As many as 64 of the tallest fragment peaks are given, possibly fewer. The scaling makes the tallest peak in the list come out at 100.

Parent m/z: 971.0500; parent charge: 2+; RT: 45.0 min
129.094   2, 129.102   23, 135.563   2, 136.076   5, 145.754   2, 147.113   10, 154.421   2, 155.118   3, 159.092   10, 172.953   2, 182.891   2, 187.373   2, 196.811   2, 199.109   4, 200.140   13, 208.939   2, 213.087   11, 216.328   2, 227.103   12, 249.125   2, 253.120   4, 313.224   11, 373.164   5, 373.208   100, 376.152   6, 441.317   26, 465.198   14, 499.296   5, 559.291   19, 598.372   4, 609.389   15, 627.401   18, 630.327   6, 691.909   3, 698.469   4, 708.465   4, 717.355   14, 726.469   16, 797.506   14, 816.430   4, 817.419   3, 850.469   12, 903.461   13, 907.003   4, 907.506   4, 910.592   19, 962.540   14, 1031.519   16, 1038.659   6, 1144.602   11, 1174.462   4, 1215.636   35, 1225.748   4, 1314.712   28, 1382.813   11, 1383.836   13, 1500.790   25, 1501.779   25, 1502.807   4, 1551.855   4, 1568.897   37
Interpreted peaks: 129.102 y1-H2O+ | 147.113 y1+ | 159.092 Imm-W | 199.109 internal PE-CO | 200.140 internal AK | 227.103 internal PE | 313.224 b3+ | 373.208 y3+ | 441.317 b4+ | 559.291 y4+ | 609.389 b5-H2O+ | 627.401 b5+ | 630.327 y5+ | 691.909 b13++ | 698.469 a6+ | 708.465 b6-H2O+ | 717.355 y6+ | 726.469 b6+ | 797.506 b7+ | 816.430 y7+ | 850.469 y15++ | 903.461 y8+ | 907.003 y16++ | 907.506 y16++ isotope | 910.592 b8+ | 962.540 prec-NH3++ | 1031.519 y9+ | 1038.659 b9+ | 1144.602 y10+ | 1215.636 y11+ | 1314.712 y12+ | 1382.813 b13+ | 1500.790 y13+ | 1551.855 b14-NH3+ | 1568.897 b14+
Candidate peptides:
1. KLAKWVAIQSVSAWPEK (prob. 99%)
PTMs: none | Calculated monoisotopic mass: 1940.0884 Da | Precursor mass error: -1.5 ppm | Share of listed intensity explained: 81% | Bonds covered: 15 of 16 | Protein: Cytosolic non-specific dipeptidase (CNDP2, Q96KP4) | Location: 21-37 | Protein's organism: Homo sapiens | Precursor neutral mass: 1940.085 Da | Residues the ladder does not order: P15-E16

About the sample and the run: Taxonomy: Homo sapiens. Digestion of the proteins employed trypsin. The method of fragmentation was HCD.